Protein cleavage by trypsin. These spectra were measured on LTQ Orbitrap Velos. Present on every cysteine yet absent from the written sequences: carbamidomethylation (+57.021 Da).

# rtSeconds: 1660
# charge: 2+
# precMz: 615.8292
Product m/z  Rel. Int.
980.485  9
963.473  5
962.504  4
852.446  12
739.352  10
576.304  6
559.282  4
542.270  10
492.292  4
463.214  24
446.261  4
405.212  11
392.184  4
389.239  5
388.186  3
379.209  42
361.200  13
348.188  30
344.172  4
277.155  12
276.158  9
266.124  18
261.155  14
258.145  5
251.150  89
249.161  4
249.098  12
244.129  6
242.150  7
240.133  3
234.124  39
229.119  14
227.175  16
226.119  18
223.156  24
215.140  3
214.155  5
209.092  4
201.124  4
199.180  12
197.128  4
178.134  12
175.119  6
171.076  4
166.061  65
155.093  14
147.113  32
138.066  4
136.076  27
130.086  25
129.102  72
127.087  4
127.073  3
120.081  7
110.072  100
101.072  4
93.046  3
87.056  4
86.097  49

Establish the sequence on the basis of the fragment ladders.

The precursor sits at m/z 615.8292 with charge 2+, so the neutral mass is 1229.644 Da.

y-ion ladder, read starting at the C-terminus, from H2O plus a proton (19.018):
y1 147.113: +128.095 = K
y2 261.155: +114.042 = N
y3 348.188: +87.033 = S
y4 463.214: +115.026 = D
y5 576.304: +113.090 = L/I
y7 852.446: +276.142 = a gap that fits L/I + Y (order open)
Gap from the last y ion to MH+: 378.21 = unidentified residues

b ions, from the N-terminus, starting at a proton (1.007):
b2 251.150: +250.143 = a gap that fits H + L/I (order open)
b3 379.209: +128.059 = Q
b4 492.292: +113.083 = L/I

b 492.292 plus y 576.304 differs from the neutral mass plus two protons by 163.06 = Y

Sequence with mass gaps: [gap 250.143]QLYLDSNK. I and L are not distinguished.

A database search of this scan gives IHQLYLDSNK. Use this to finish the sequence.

- IH: calculated 250.143, observed 250.143
Its calculated mass is 1229.640 Da, and the precursor gives 1229.644.

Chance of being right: 0.99
Marked peaks: 86.097 imm(L/I), 87.056 imm(N), 101.072 imm(Q), 110.072 imm(H), 129.102 y1-18, 130.086 y1-17, 136.076 imm(Y), 147.113 y1, 201.124 int. LD-28, 214.155 int. QL-28, 223.156 a2, 229.119 int. LD, 242.150 int. QL, 244.129 y2-17, 249.161 int. LY-28, 251.150 b2, 261.155 y2, 266.124 int. HQ, 277.155 int. LY, 348.188 y3, 361.200 b3-18, 379.209 b3, 392.184 int. YLD, 405.212 int. QLY, 463.214 y4, 492.292 b4, 542.270 int. HQLY, 559.282 y9^2+, 576.304 y5, 852.446 y7, 963.473 y8-17